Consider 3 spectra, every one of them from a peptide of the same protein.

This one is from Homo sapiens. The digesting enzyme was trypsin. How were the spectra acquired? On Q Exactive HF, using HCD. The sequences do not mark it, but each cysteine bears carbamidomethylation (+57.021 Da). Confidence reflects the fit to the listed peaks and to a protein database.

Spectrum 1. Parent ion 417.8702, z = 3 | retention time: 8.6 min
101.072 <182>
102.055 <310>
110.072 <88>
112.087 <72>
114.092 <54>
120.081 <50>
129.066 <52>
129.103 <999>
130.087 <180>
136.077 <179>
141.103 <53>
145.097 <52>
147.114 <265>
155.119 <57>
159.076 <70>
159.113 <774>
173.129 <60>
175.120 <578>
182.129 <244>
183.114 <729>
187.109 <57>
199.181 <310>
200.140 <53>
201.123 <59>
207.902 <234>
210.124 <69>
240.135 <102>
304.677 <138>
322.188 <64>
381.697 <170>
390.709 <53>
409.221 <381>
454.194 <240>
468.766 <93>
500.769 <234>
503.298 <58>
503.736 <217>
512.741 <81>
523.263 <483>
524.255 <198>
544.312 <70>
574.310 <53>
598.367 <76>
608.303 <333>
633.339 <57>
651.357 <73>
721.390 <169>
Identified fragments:
  101.07 a1
  102.06 imm(E)
  112.09 imm(R-NH3)
  120.08 imm(F)
  175.12 y1
  200.14 a2
  210.12 b2-H2O
  322.19 y2
  381.70 y6-H2O^2
  390.71 y6^2
  409.22 y3
  454.19 b4-H2O
  503.74 y8-H2O^2
  512.74 y8^2
  523.26 y4
  633.34 y5-H2O
  651.36 y5
Best candidate: QVEDEKNSFR 0.99

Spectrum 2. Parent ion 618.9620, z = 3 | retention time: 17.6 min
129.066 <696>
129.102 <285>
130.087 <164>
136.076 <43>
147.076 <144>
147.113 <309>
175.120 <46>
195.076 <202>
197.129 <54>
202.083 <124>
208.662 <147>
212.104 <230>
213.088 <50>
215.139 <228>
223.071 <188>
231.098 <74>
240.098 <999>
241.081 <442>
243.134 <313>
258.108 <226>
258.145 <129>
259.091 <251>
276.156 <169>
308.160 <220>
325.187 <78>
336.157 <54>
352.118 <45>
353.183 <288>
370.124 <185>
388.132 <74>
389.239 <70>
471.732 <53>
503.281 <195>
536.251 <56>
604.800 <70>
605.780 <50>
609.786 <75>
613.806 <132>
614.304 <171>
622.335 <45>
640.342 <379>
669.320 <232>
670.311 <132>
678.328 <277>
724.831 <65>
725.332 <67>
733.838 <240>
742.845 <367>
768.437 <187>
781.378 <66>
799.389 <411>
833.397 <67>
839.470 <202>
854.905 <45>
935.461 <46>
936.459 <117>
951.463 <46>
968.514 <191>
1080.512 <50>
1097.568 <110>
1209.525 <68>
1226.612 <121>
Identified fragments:
  129.10 y1-H2O
  130.09 y1-NH3
  147.11 y1
  215.14 internal-LE-CO
  231.10 internal-EE-CO
  240.10 b2-H2O
  241.08 b2-NH3
  243.13 internal-LE
  258.11 b2
  258.15 y2-H2O
  259.09 internal-EE
  276.16 y2
  353.18 b3-H2O
  370.12 internal-EEE-H2O
  388.13 internal-EEE
  389.24 y3
  503.28 y4
  604.80 y10-H2O^2
  613.81 y10^2
  614.30 y10^2 isotope
  622.34 y5-H2O
  640.34 y5
  669.32 y11-H2O^2
  678.33 y11^2
  724.83 b12-H2O^2
  725.33 b12-H2O^2 isotope
  733.84 y12-H2O^2
  742.85 y12^2
  768.44 y6
  799.39 y13^2
  839.47 y7
  854.91 y14-NH3^2
  968.51 y8
  1097.57 y9
  1226.61 y10
Best candidate: EQLEEEEEAKHNLEK 0.99

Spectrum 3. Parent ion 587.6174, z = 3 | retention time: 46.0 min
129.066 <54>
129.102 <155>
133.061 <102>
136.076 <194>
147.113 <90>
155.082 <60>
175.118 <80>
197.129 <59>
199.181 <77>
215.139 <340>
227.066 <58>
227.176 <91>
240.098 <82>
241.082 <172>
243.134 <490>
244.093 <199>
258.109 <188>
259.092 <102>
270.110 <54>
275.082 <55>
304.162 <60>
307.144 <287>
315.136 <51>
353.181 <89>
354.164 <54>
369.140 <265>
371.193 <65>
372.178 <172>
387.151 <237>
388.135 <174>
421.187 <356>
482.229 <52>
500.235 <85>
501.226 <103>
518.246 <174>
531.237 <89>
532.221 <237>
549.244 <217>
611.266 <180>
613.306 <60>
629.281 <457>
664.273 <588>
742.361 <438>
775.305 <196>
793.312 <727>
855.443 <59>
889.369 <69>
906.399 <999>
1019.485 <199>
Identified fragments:
  129.10 y1-H2O
  147.11 y1
  199.18 internal-II-CO
  215.14 a2
  227.18 internal-II
  240.10 internal-EQ-H2O
  241.08 internal-EE-H2O
  243.13 b2
  244.09 internal-DQ
  258.11 internal-EQ
  259.09 internal-EE
  275.08 internal-NC
  307.14 y2
  353.18 internal-EQI-H2O
  354.16 b3-H2O
  369.14 internal-EEQ-H2O
  371.19 internal-EQI
  372.18 b3
  387.15 internal-EEQ
  388.14 internal-EEE
  421.19 y3
  500.24 internal-EEQI
  501.23 b4
  531.24 y4-H2O
  532.22 y4-NH3
  549.24 y4
  611.27 b5-H2O
  629.28 b5
  664.27 y5
  742.36 b6
  775.31 y6-H2O
  793.31 y6
  855.44 b7
  889.37 y7-NH3
  906.40 y7
  1019.49 y8
Best candidate: LEEEQIILEDQNCK 0.99

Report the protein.
Myosin-9 (MYH9, P35579).